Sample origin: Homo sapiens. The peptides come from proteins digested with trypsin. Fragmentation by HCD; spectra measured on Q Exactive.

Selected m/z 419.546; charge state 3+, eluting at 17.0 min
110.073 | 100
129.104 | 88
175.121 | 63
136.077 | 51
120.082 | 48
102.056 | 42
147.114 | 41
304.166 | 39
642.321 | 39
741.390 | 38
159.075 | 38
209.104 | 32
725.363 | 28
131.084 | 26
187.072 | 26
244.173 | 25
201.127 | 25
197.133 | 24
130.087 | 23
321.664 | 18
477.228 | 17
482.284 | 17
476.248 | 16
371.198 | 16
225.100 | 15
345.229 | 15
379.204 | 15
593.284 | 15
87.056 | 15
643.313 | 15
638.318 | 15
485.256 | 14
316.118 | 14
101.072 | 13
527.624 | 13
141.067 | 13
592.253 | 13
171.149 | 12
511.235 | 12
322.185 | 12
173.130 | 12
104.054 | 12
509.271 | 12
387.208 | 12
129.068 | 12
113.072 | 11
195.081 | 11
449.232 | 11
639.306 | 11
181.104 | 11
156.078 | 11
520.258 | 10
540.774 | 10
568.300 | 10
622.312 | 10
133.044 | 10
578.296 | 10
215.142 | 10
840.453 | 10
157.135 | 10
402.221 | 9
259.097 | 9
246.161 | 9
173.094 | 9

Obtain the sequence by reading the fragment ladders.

The precursor m/z of 419.546 at charge 3+ translates to a neutral mass of 1255.616 Da.

In the y series, reading runs from the C-terminus and begins at water plus a proton (19.018):
y1 175.121: +156.103 = R
y2 246.161: +71.040 = A
y3 345.229: +99.068 = V
y4 482.284: +137.055 = H
y5 642.321: +160.037 = C(+57.02)
y6 741.390: +99.069 = V
y7 840.453: +99.063 = V
The last y ion falls 416.17 short of MH+, which corresponds to a gap that this step does not resolve

The steps fix [416.17]VVC[+57.0215]HVAR, where a mass stands for residues that they leave open.

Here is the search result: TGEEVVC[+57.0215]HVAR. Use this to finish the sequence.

Gap 416.17 -> TGEE (416.154)
Peptide mass: 1255.598 Da (calculated).

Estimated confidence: almost certain
What each peak is:
ion	m/z
y(1)	175.121
y(2)	246.161
y(3)	345.229
y(4)	482.284
y(5)	642.321
y(5)²⁺	321.664
y(6)	741.390
y(6)²⁺	371.198
y(7)	840.453
y(8)²⁺	485.256
y(10)²⁺	578.296
b(2)	159.075
y(8)-H2O²⁺	476.248
y(9)-H2O²⁺	540.774
b(2)-H2O	141.067
a(2)	131.084
GEE internal	316.118
immonium E	102.056
immonium H	110.073
immonium C(cam)	133.044